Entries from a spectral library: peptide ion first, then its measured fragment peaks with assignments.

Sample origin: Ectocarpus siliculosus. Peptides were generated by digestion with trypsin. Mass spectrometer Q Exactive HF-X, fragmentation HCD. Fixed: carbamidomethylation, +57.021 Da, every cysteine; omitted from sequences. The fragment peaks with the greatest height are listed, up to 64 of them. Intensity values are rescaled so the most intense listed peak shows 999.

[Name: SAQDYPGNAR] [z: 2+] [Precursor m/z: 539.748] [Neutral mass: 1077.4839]
mass	int	assignment
84.045	197	Q-NH3 immonium
84.082	566
86.097	176
101.072	395	Q immonium
101.108	70
102.056	276
104.053	76
110.072	397
112.087	98	R-NH3 immonium
115.087	78
120.081	78
129.066	77
129.103	969
130.087	239
131.082	636	a_2
136.076	656	Y immonium
147.113	607
158.093	87	y_1-NH3
159.077	542	b_2
173.093	70
175.119	645	y_1
200.103	72
209.140	279
215.332	84
221.105	140
226.119	94
227.067	74
237.136	288
240.134	124
244.093	277
244.167	73
257.641	213	y_5(2+)
259.142	110	a_3
276.156	77
285.102	110
287.136	82	b_3
299.061	109
301.059	138
311.180	95
342.156	75
398.185	83
402.163	109	b_4
413.230	84
417.220	129	y_4
441.224	180
451.711	256	y_8-H2O(2+)
496.256	75
496.703	88
507.260	142
514.275	999	y_5
520.586	76
522.257	95
531.753	130
534.599	156
534.925	99
617.290	100
677.337	372	y_6
680.325	111
792.366	379	y_7
793.395	124
822.381	84
903.400	80	y_8-NH3
920.425	75	y_8
951.426	109
Reliability: confident

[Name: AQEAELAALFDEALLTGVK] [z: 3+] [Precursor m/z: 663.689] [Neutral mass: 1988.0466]
mass	int	assignment
143.118	130
147.113	360	y_1
155.082	108
157.134	170	LA-CO internal
171.113	134
183.077	216	b_2-NH3
185.129	189	LA internal
185.165	142
199.181	811
200.103	413	b_2
201.087	188	EA internal
201.123	186
202.108	134
227.175	999
229.119	193
233.166	137	LF-CO internal
235.108	119	FD-CO internal
243.135	121	EL internal
245.078	137	DE internal
261.160	104	LF internal
263.102	261	FD internal
302.284	119
303.203	325	y_3
312.119	147	b_3-NH3
314.171	160	AEL internal
316.115	153	DEA internal
326.245	148
329.145	234	b_3
330.131	105	EAE internal
385.208	114	AELA internal
400.183	122	b_4
404.250	575	y_4
456.246	104
460.313	132
496.244	112
514.253	170
517.334	494	y_5
529.227	126	b_5
585.286	174
625.287	123	b_6-NH3
630.420	426	y_6
642.311	274	b_6
648.300	117
656.337	123
696.323	104	b_7-NH3
701.458	516	y_7
713.347	418	b_7
762.379	108
766.373	125	b_8-H2O
784.382	533	b_8
800.425	141
816.534	160
830.497	472	y_8
872.449	126
897.469	162	b_9
931.551	428
939.475	126
945.525	993	y_9
1002.581	878
1074.580	115	y_10-H2O
1092.596	753	y_10
1101.651	768
1102.641	192
1205.670	143	y_11
Reliability: confident

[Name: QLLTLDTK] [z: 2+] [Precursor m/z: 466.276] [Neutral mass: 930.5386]
mass	int	assignment
70.066	999
72.082	172
81.071	126
84.045	75	Q-NH3 immonium
84.082	241	K-NH3 immonium
86.097	657	L/I immonium
101.071	68	a_1
102.056	59
102.092	408
120.081	148
123.117	614
129.103	343	y_1-H2O
130.087	151	y_1-NH3
136.076	186
143.094	143
145.050	70
147.113	329	y_1
169.097	57
175.119	106
184.134	138
185.165	129
193.139	259
196.145	110
197.129	189
202.108	699
214.087	85
214.155	132	a_2
215.140	71
217.134	576
224.140	89	b_2-H2O
226.119	117
245.128	333
248.161	371	y_2
253.626	81
284.187	180
284.684	280
295.111	64
302.196	75
309.141	99
315.203	544
317.881	59
334.728	141
346.150	111
363.188	80	y_3
373.153	58
384.736	97
392.164	214
420.756	64
434.240	121
457.270	117	precursor-H2O(2+)
476.265	65
485.286	152
513.788	89
518.311	70
540.315	326
577.320	153	y_5
585.374	72
617.276	93
623.353	115
666.385	78	b_6-H2O
687.349	106
690.408	86	y_6
719.387	59
770.420	62
Reliability: confident

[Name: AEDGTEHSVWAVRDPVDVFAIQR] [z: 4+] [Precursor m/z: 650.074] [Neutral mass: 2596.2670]
mass	int	assignment
201.087	520	b_2
202.107	334
215.138	159
233.129	135
233.165	188
249.097	264	EH-H2O internal
267.109	386	EH internal
286.149	142	y_2-NH3
303.174	191	y_2
320.134	149
338.145	213
369.185	178
416.262	454	y_3
487.299	999	y_4
574.290	141
616.293	162
617.627	253
634.369	785	y_5
640.647	186
640.981	250
643.974	278
644.307	374
665.689	197	y_17(3+)
677.308	131
733.440	289	y_6
735.450	221
743.413	388	y_13(2+)
745.349	156
753.384	187
755.388	130
761.392	385	y_20(3+)
772.386	222
775.371	149
777.354	168	b_14(2+)
790.372	207
793.737	209
794.062	319
795.886	147
799.737	852	y_21(3+)
816.386	315
832.888	250
836.453	725	y_14(2+)
836.746	165
842.743	170	y_22(3+)
844.407	154
848.485	342
855.532	175
856.525	237
885.979	242	y_15(2+)
923.930	148	b_17-H2O(2+)
924.430	208	b_17-H2O(2+) isotope
925.937	358
926.425	377
929.498	744	y_16(2+)
932.926	932	b_17(2+)
939.470	194
961.614	203
982.455	236	b_18(2+)
998.034	236	y_17(2+)
1000.519	230
1032.643	331
1033.664	195
1044.587	270	y_9
1128.566	144
Reliability: confident

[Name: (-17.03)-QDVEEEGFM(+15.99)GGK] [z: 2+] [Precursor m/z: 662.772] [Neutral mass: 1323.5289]
mass	int	assignment
102.055	271	E immonium
110.072	102
118.032	131
120.081	213	F immonium
123.117	250
129.103	186	y_1-H2O
130.086	62	y_1-NH3
136.076	197
147.113	139	y_1
166.159	96
175.119	217
183.150	93
201.124	66
202.107	102
204.134	65	y_2
210.025	999
212.021	200
216.123	580
223.108	144
229.118	184
233.165	61
241.082	182
251.103	173
259.092	228
261.156	310	y_3
272.172	59
280.129	60
284.683	109
298.141	314	a_3
298.201	412
306.697	91
326.135	255	b_3
369.188	102
391.744	157
408.192	150	y_4
413.757	138
447.110	80
448.114	134
448.286	75
449.108	112
454.796	170
455.177	100	b_4
480.744	114
499.304	82
548.283	158	y_6-CH4SO
555.346	341
612.281	336	y_6
644.302	130
654.323	79
657.652	87
657.979	193
677.326	111	y_7-CH4SO
723.313	67	y_7-H2O
741.324	220	y_7
743.441	75
788.361	57
806.369	102	y_8-CH4SO
810.888	111
870.366	157	y_8
916.925	91
959.478	88
960.482	163
999.399	67	y_9
1026.612	141
Reliability: confident